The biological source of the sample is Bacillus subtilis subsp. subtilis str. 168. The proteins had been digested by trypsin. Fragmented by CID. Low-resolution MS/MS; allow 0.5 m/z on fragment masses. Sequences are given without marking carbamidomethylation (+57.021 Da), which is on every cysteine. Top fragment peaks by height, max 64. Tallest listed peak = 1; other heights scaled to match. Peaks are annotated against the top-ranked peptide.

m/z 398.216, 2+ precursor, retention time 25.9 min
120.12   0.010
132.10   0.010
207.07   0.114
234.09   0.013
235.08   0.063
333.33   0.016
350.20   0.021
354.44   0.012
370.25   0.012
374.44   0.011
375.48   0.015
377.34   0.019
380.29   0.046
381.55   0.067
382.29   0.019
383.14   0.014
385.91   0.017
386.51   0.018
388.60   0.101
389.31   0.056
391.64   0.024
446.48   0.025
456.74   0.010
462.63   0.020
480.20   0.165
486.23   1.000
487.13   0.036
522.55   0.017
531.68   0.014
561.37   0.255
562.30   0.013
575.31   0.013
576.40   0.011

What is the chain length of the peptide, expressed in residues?
7 residues long.

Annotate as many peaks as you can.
[(446.48, "y4"), (561.37, "y5"), (235.08, "b2"), (350.20, "b3"), (207.07, "a2"), (389.31, "prec-18^2")]

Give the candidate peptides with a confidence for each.
1) SFDIVSK: 0.99